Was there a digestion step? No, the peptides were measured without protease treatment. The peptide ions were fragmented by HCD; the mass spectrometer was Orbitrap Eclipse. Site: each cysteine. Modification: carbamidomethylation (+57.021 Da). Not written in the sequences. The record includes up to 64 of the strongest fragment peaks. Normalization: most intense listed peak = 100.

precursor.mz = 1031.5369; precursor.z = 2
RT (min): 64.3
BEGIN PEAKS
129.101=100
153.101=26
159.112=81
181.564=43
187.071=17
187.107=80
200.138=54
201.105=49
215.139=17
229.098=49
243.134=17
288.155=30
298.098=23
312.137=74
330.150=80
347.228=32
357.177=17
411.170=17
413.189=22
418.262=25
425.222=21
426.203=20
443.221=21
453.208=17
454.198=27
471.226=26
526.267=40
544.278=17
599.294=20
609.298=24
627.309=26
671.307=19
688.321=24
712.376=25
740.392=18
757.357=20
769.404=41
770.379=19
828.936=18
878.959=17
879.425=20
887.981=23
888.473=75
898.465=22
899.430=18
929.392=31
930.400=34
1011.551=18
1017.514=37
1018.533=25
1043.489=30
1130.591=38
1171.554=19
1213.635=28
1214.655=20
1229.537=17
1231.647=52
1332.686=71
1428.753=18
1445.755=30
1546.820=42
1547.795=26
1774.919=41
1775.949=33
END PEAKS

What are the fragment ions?
347.228  y3 +KVT
418.262  y4 +A
888.473  y9
1017.514  y10 +E
1130.591  y11 +L
1231.647  y12 +T
1332.686  y13 +T
1445.755  y14 +L
1546.820  y15 +T
1774.919  y17 +PM
187.107  b2 +SV
288.155  b3 +T
1213.635  y12-H2O
1428.753  y14-NH3
878.959  y17-H2O^2+
599.294  b6-H2O
712.376  b7-H2O
159.112  a2
357.177  int(NLE)
544.278  int(PMTLT)

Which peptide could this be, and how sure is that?
SVTPMTLTTLEGGNLEAKVT - 99%

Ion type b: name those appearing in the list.
b2 and b3.

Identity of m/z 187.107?
The peak at m/z 187.107 belongs to b2, i.e. the first 2 residues (SV), charge 1+.